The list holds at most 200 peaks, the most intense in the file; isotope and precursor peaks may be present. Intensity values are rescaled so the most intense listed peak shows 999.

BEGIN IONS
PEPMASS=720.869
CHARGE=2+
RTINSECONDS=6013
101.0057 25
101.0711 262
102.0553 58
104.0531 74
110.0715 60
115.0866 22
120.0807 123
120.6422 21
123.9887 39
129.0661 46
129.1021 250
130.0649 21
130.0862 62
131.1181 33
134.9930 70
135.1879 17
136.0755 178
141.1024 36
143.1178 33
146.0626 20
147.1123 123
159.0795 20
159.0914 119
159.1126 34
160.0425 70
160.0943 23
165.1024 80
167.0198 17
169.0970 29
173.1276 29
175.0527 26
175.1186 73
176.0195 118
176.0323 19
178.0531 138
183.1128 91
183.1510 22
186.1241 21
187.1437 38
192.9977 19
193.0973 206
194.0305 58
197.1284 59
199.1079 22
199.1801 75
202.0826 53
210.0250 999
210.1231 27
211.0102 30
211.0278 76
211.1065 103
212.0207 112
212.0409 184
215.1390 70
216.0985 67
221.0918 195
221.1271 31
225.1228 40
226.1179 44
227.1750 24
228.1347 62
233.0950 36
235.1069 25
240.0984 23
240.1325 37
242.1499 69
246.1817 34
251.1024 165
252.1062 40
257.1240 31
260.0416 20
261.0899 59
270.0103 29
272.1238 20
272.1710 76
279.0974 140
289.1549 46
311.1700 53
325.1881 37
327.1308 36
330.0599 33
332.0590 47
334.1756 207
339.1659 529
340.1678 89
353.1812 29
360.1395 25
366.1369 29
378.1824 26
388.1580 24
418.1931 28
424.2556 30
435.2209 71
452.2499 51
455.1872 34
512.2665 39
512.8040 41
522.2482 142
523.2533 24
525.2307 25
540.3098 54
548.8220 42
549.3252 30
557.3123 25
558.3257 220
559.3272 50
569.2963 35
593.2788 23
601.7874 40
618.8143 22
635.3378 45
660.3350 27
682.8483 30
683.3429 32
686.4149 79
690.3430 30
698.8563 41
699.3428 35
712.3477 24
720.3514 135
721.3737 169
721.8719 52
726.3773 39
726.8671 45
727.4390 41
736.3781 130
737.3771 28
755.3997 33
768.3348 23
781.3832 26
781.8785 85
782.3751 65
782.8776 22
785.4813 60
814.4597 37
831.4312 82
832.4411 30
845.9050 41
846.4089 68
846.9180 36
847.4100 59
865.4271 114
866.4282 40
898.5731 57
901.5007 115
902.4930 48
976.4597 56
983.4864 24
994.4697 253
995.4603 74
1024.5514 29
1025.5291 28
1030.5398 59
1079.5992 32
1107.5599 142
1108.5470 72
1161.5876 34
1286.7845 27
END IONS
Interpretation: GYLLEETLSSNSK
Confidence in the match: 0.45
Runners-up: GYLIEETLSSNSK (0.45)
The sequence fits with Ile and with Leu.
Neutral mass: 1439.723 Da
Explained peaks (first sequence): 994.4697 y9, 129.1021 y1-H2O, 334.1756 b3, 193.0973 a2, 221.0918 b2, 136.0755 immonium Y, 1107.5599 y10, 522.2482 y5, 736.3781 y7, 147.1123 y1, 865.4271 y8, 435.2209 y4, 130.0862 y1-NH3, 102.0553 immonium E, 976.4597 y9-H2O, 635.3378 y6, 866.4282 y8 13C, 683.3429 y12-H2O^2, 737.3771 y7 13C, 418.1931 y4-NH3, 360.1395 int EET, 712.3477 prec-NH3^2, 523.2533 y5 13C

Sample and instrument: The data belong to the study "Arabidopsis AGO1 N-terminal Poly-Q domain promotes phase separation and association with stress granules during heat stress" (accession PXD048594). Source species: Arabidopsis thaliana. GFP-trap magnetic IP from ground seedlings, on-bead trypsin digestion, nanoLC-MS/MS on Q Exactive Plus with EASY-nanoLC 1000; Mascot and Proline spectral counts. Experimental condition: material: seedlings, GFP immunoprecipitate. Proteins were cut into peptides with trypsin. For these measurements the instrument was Q Exactive Plus.